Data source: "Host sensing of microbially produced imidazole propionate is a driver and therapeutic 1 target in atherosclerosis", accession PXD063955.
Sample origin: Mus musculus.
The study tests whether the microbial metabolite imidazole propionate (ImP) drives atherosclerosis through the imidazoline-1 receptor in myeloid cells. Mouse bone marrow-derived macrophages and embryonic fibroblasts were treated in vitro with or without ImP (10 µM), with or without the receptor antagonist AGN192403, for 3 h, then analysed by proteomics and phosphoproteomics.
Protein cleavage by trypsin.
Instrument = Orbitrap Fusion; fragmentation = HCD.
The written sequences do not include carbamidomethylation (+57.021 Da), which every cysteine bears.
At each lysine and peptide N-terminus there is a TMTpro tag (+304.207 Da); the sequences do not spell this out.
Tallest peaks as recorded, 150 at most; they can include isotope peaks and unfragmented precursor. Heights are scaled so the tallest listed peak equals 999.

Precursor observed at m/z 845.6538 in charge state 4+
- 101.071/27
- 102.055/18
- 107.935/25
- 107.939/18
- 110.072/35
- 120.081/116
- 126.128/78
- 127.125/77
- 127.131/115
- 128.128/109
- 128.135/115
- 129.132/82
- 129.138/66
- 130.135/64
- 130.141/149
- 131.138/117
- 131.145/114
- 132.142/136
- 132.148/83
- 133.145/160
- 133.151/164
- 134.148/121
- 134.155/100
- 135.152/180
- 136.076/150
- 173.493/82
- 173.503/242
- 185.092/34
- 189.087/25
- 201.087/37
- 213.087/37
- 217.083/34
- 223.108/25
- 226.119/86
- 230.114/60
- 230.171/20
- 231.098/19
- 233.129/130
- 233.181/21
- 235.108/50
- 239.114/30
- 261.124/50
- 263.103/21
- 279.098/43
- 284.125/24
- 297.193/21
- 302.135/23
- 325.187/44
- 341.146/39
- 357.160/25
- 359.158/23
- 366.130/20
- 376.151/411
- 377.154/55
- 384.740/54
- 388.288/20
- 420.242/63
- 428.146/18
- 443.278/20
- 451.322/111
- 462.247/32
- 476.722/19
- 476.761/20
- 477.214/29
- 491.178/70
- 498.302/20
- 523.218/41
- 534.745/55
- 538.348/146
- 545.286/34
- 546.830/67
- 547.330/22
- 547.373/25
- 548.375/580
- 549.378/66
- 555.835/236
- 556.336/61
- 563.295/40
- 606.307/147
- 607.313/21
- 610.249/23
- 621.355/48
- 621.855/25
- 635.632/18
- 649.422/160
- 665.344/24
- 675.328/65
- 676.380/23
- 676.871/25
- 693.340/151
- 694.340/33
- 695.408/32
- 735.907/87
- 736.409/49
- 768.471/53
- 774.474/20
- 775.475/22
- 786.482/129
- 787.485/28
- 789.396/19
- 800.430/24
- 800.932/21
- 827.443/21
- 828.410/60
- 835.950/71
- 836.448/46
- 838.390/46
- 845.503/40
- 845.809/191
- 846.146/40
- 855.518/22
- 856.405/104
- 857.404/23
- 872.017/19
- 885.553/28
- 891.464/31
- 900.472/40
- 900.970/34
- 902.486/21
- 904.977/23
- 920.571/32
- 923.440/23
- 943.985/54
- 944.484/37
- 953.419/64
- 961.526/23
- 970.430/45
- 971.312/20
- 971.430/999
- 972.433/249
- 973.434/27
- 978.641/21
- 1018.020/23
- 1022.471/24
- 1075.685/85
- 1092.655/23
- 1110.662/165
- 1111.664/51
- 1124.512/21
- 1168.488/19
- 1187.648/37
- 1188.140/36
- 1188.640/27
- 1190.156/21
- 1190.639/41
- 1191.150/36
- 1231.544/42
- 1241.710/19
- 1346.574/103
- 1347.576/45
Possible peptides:
  DGESYDPYDFSEAETQMPQVHTPK: 99%
Modified residues: only the fixed ones | Formula: C136[13C]14H221N31[15N]4O51S | Calculated monoisotopic mass: 3378.5847 Da | From protein: DNA replication licensing factor MCM3 (Mcm3, P25206) | Residues: 698-721 | Taxon: Mus musculus | Measured neutral mass: 3378.586 Da
Peak labels:
imm(Q): 101.07
imm(E): 102.06
imm(H): 110.07
imm(F): 120.08
tag reporter: 126.13
tag reporter: 127.13
tag reporter: 127.13
tag reporter: 128.13
tag reporter: 128.14
tag reporter: 129.13
tag reporter: 129.14
tag reporter: 130.14
tag reporter: 130.14
tag reporter: 131.14
tag reporter: 131.15
tag reporter: 132.14
tag reporter: 132.15
tag reporter: 133.15
tag reporter: 133.15
tag reporter: 134.15
tag reporter: 134.16
tag reporter: 135.15
imm(Y): 136.08
internal DP-CO: 185.09
internal ES-CO: 189.09
internal EA: 201.09
internal DP: 213.09
internal ES: 217.08
internal PQ: 226.12
internal TQ: 230.11
internal ET: 231.10
internal PY-CO: 233.13
internal FS: 235.11
internal HT: 239.11
internal PY: 261.12
internal DF: 263.10
internal YD: 279.10
internal AET-H2O: 284.13
internal AET: 302.14
internal PQV: 325.19
internal ETQ-H2O: 341.15
internal QMP: 357.16
internal ETQ: 359.16
internal SYD: 366.13
internal YDP: 376.15
internal YDP iso1: 377.15
y4-H2O++: 384.74
b1: 420.24
y5++: 443.28
y1: 451.32
internal PQVH: 462.25
internal DPYD: 491.18
y6-H2O++: 498.30
internal PYDF: 523.22
y7-H2O++: 546.83
y7-H2O++ iso1: 547.33
y2: 548.38
y2 iso1: 549.38
y7++: 555.84
y7++ iso1: 556.34
internal PQVHT: 563.30
b3: 606.31
b3 iso1: 607.31
internal PYDFS: 610.25
y8++: 621.36
y8++ iso1: 621.86
y3: 649.42
a4: 665.34
b4-H2O: 675.33
y9-H2O++: 676.38
y9-NH3++: 676.87
b4: 693.34
b4 iso1: 694.34
y10++: 735.91
y10++ iso1: 736.41
y4-H2O: 768.47
y4: 786.48
y4 iso1: 787.49
y11++: 800.43
y11++ iso1: 800.93
y12-NH3++: 827.44
a5: 828.41
y12++: 835.95
y12++ iso1: 836.45
b5-H2O: 838.39
b5: 856.41
b5 iso1: 857.40
y5: 885.55
y13-H2O++: 891.46
y13++: 900.47
y13++ iso1: 900.97
y14++: 943.99
y14++ iso1: 944.48
b6-H2O: 953.42
b6: 971.43
b6 iso1: 972.43
b6 iso2: 973.43
y7-H2O: 1092.66
y7: 1110.66
y7 iso1: 1111.66
b8: 1231.54
y8: 1241.71
b9: 1346.57
b9 iso1: 1347.58